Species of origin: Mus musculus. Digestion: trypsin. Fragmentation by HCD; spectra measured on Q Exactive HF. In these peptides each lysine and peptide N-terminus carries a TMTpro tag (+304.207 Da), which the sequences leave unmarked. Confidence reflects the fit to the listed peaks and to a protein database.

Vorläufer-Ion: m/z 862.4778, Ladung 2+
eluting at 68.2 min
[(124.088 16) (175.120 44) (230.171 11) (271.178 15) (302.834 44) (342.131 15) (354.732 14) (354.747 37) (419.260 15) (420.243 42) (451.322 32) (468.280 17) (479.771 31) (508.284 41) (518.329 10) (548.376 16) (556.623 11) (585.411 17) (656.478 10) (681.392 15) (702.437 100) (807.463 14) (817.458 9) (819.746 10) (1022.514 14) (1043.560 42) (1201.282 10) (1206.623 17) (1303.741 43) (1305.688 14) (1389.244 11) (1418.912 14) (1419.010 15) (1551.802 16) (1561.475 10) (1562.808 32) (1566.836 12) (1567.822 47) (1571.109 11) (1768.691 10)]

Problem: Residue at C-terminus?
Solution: The residue is arginine (R).

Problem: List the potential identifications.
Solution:
  NVYPEDMIVALR (confidence 99%)

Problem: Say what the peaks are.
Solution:
y1: 175.120
y2-NH3: 271.178
internal PED: 342.131
b1: 419.260
b2: 518.329
b3: 681.392
y6: 702.437
y7: 817.458
b6: 1022.514
y9: 1043.560
y10: 1206.623
y11: 1305.688

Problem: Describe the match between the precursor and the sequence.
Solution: +6.4 ppm, based on a calculated m/z of 862.4722.